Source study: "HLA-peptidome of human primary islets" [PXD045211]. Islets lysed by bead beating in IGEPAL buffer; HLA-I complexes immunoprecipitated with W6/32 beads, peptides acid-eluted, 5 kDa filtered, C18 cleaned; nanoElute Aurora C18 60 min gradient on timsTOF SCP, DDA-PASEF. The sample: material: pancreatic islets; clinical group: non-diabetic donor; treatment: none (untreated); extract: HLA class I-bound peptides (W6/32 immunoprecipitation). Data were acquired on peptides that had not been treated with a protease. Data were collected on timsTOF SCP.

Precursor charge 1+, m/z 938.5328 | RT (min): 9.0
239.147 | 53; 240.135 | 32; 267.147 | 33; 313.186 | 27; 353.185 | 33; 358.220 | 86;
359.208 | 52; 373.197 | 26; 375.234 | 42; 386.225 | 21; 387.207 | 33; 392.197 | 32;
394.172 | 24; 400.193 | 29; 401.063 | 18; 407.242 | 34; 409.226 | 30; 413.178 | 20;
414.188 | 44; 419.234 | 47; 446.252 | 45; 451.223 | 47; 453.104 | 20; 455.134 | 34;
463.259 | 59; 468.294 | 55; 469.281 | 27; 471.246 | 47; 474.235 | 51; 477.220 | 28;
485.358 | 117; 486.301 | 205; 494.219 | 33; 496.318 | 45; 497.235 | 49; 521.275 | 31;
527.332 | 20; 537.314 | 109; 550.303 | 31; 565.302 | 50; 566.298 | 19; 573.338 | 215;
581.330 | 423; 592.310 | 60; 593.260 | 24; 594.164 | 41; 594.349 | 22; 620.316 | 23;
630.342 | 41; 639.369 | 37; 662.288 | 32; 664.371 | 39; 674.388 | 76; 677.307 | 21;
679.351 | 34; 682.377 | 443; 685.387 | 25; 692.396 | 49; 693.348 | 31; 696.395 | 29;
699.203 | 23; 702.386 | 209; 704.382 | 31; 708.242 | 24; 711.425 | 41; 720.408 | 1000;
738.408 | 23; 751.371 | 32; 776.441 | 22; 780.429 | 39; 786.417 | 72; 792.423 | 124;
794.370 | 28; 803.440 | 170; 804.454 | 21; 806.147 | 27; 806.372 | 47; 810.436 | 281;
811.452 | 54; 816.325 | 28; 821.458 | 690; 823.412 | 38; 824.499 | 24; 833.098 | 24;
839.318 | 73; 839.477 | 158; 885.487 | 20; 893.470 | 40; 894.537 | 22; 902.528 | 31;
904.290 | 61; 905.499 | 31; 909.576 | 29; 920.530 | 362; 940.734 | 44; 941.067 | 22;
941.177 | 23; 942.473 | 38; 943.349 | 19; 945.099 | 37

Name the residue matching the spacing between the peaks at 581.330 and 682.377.
They sit 101.047 apart, and that matches threonine (T) (residue mass 101.048).

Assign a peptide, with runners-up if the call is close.
KQTKSFTV 99%

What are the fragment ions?
468.29 is b4-H2O+; 469.28 is b4-NH3+; 486.30 is b4+; 573.34 is b5+; 581.33 is y5+; 664.37 is y6-H2O+; 682.38 is y6+; 702.39 is b6-H2O+; 720.41 is b6+; 792.42 is y7-H2O+; 803.44 is b7-H2O+; 804.45 is b7-H2O+ M+1; 810.44 is y7+; 811.45 is y7+ M+1; 821.46 is b7+; 920.53 is p-H2O+